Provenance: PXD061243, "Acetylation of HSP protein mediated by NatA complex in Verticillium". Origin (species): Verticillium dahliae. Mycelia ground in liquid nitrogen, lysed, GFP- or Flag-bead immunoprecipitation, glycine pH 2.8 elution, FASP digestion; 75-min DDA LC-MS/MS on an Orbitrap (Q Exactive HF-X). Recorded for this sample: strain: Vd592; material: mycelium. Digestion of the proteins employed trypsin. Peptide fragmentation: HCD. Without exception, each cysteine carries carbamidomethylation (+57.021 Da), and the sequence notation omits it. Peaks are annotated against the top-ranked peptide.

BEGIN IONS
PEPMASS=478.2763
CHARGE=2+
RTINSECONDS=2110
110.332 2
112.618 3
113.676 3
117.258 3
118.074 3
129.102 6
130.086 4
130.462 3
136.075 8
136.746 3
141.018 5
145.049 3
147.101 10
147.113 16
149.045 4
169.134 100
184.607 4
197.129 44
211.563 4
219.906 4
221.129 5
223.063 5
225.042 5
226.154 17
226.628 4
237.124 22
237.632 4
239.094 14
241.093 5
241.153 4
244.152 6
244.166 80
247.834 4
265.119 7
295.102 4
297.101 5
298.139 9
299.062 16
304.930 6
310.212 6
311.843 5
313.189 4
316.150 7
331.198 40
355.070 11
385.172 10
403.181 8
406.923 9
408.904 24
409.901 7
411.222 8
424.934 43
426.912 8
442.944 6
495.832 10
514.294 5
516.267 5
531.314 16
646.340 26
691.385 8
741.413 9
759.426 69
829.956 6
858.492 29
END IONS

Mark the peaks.
y1: 147.113
y2: 244.166
y3: 331.198
y5: 531.314
y6: 646.340
y7: 759.426
y8: 858.492
b2: 197.129
b3: 310.212
y1-H2O: 129.102
y1-NH3: 130.086
y2-H2O: 226.154
y3-H2O: 313.189
y7-H2O: 741.413
a2: 169.134
int. IDS-H2O: 298.139
int. IDS: 316.150
int. DSLS: 403.181

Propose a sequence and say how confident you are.
PVIDSLSPK, very high, 99%

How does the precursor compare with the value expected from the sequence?
The calculated m/z equals 478.2766; accordingly, the error equals -0.6 ppm.

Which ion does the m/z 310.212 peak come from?
m/z 310.212 is assigned as b3, that is, the first 3 residues (PVI), charge 1+.

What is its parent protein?
Uncharacterized protein (BJF96_g5163, A0A2J8C3F8), residues 705 to 713.

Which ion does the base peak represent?
The ion at m/z 169.134 is a2, corresponding to the first 2 residues (PV), charge 1+, minus CO.